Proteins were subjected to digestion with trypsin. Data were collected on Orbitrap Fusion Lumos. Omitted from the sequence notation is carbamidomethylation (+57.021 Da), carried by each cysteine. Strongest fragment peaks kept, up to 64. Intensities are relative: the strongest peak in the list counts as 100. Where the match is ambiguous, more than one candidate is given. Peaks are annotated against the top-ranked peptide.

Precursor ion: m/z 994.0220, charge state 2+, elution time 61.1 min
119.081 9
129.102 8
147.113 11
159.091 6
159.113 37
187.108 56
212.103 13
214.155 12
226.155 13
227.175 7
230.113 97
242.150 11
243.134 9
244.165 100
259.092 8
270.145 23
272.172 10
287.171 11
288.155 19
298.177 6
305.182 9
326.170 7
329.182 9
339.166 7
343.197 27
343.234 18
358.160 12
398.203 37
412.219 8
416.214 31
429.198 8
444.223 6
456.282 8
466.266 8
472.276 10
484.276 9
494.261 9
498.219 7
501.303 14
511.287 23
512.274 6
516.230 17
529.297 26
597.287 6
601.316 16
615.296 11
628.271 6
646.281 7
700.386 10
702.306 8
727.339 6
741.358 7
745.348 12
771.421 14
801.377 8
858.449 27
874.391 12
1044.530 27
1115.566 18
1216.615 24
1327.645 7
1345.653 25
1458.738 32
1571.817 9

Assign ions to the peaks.
147.113 -> y1 +K, 244.165 -> y2 +P, 343.234 -> y3 +V, 472.276 -> y4 +E, 601.316 -> y5 +E, 700.386 -> y6 +V, 858.449 -> y8 +SA, 1044.530 -> y9 +W, 1115.566 -> y10 +A, 1345.653 -> y12 +ET, 1458.738 -> y13 +L, 1571.817 -> y14 +I, 187.108 -> b2 +SV, 288.155 -> b3 +T, 416.214 -> b4 +Q, 529.297 -> b5 +I, 771.421 -> b7 +LE, 1216.615 -> b11, 129.102 -> y1-H2O, 226.155 -> y2-H2O, 1327.645 -> y12-H2O, 270.145 -> b3-H2O, 398.203 -> b4-H2O, 511.287 -> b5-H2O, 512.274 -> b5-NH3, 159.113 -> a2, 501.303 -> a5, 212.103 -> int TQ-H2O, 214.155 -> int QI-CO, 227.175 -> int IL, 230.113 -> int TQ, 242.150 -> int QI, 243.134 -> int LE, 259.092 -> int EE, 326.170 -> int EVP, 329.182 -> int VTQ, 343.197 -> int TQI, 358.160 -> int VEE, 429.198 -> int AVEE, 444.223 -> int WSAV, 456.282 -> int TQIL, 484.276 -> int QILE, 159.091 -> W immonium

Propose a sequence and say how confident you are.
* SVTQILETAWSAVEEVPK	99%

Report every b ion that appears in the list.
b2, b3, b4, b5, b7 and b11.

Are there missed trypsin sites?
The peptide contains none.

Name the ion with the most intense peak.
m/z 244.165 represents y2, namely the last 2 residues (PK), charge 1+.

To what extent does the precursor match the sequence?
m/z calculated: 994.0228. Resulting error: -0.8 ppm.